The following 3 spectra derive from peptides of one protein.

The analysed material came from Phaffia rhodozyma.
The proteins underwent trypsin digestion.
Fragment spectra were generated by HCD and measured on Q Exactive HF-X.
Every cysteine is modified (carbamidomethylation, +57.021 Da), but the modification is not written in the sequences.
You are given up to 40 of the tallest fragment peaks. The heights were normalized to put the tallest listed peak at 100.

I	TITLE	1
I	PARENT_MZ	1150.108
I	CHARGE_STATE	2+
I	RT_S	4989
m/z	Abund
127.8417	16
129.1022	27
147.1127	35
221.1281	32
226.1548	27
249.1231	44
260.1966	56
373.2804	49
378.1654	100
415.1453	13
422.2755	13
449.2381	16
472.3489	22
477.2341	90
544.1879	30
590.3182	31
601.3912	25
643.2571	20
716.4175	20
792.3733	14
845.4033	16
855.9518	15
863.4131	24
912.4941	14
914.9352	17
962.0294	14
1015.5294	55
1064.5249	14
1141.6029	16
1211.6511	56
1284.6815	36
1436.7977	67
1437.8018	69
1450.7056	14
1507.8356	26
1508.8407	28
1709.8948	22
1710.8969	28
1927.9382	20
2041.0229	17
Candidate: TFEVISDAPKPVPSDDEVLLK
Confidence: very strong
Peak labels: 147.1127 y1 +K; 260.1966 y2 +L; 373.2804 y3 +L; 472.3489 y4 +V; 601.3912 y5 +E; 716.4175 y6 +D; 1015.5294 y9 +PSD; 1211.6511 y11 +PV; 1436.7977 y13 +PK; 1507.8356 y14 +A; 1709.8948 y16 +SD; 249.1231 b2 +TF; 378.1654 b3 +E; 477.2341 b4 +V; 590.3182 b5 +I; 792.3733 b7 +SD; 863.4131 b8 +A; 1284.6815 b12; 129.1022 y1-H2O; 845.4033 b8-H2O; 221.1281 a2; 449.2381 a4; 1141.6029 parent-NH3^2; 226.1548 int(PK); 415.1453 int(PSDD); 422.2755 int(PKPV); 544.1879 int(PSDDE); 643.2571 int(PSDDEV); 1437.8018 y13 M+1; 1508.8407 y14 M+1; 1710.8969 y16 M+1

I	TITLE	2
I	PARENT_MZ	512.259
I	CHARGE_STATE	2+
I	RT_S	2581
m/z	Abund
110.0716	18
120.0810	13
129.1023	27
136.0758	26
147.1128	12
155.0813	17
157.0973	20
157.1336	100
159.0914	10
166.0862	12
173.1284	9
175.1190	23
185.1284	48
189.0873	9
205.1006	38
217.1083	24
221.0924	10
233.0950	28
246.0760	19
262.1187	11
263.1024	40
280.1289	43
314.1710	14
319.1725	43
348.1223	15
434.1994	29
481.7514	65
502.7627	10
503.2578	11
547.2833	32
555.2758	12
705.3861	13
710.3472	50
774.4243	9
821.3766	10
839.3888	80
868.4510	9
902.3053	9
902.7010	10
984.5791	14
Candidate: AIEYLDSGR
Confidence: very strong
Peak labels: 175.1190 y1 +R; 319.1725 y3 +SG; 434.1994 y4 +D; 547.2833 y5 +L; 710.3472 y6 +Y; 839.3888 y7 +E; 185.1284 b2 +AI; 314.1710 b3 +E; 821.3766 y7-H2O; 157.1336 a2; 503.2578 parent-H2O^2; 136.0758 Y immonium

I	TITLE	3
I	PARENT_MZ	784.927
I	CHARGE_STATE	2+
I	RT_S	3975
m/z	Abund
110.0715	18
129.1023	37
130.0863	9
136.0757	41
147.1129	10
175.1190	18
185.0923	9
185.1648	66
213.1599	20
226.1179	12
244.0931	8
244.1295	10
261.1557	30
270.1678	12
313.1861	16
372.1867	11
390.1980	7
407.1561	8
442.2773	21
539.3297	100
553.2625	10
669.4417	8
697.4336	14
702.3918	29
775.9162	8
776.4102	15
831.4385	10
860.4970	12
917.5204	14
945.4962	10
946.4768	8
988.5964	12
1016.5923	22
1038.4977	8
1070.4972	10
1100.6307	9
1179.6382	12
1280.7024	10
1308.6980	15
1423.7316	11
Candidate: RGGTLLVYGVYENK
Confidence: very strong
Peak labels: 147.1129 y1 +K; 261.1557 y2 +N; 390.1980 y3 +E; 553.2625 y4 +Y; 697.4336 b7; 860.4970 b8 +Y; 917.5204 b9 +G; 1016.5923 b10 +V; 1179.6382 b11 +Y; 1308.6980 b12 +E; 129.1023 y1-H2O; 130.0863 y1-NH3; 244.1295 y2-NH3; 372.1867 y3-H2O; 1280.7024 y11-H2O; 669.4417 a7; 988.5964 a10; 775.9162 parent-H2O^2; 776.4102 parent-NH3^2; 407.1561 int(YEN); 136.0757 Y immonium
Looks chimeric with: LVPSKPM[Oxidation]CVESYNEYPPLGR/3 at m/z 784.72, with 175.1190 y1; 213.1599 b2; 442.2773 y4; 539.3297 y5; 702.3918 y6; 831.4385 y7

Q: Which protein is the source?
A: -like protein (A0A0F7SV47).

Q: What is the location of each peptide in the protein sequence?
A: TFEVISDAPKPVPSDDEVLLK (15-35), RGGTLLVYGVYENK (258-271), AIEYLDSGR (301-309).

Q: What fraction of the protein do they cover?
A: 44 of the 344 residues, or 13%.